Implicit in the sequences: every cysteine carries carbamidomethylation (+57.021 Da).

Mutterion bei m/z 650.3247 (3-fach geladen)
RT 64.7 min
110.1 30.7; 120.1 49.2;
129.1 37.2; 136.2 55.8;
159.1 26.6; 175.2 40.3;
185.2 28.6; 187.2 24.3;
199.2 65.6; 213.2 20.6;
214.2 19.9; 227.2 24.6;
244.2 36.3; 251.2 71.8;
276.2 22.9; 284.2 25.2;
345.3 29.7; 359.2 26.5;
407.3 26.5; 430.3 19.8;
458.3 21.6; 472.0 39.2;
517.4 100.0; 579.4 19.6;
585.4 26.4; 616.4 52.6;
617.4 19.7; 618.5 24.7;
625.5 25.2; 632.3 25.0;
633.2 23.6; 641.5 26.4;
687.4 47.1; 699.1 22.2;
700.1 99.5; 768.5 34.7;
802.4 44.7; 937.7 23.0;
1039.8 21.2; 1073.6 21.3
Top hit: LIDTAAVYGNEDAVGDAVR (99%)
Modifications: none; Share of listed intensity explained: 36%; Bond coverage: 8 of 18; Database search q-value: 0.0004; Residues whose order the peaks leave open: D3-A6, V7-E11, G15-D16, A17-V18
Peak identities: Imm-Y 136.2 | y1 175.2 | a2 199.2 | b2 227.2 | y3 345.3 | y5 517.4 | b6 585.4 | y6 616.4 | y6 13C 617.4 | y7 687.4 | y8 802.4

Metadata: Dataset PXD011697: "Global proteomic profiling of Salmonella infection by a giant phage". The sample under study is from Salmonella phage SPN3US. Experimental condition: material: cells; medium: M9CA medium with glucose. The proteins underwent trypsin digestion. The mass spectrometer used for acquisition was Orbitrap Fusion Lumos. Fragment m/z values are accurate only to about 0.5.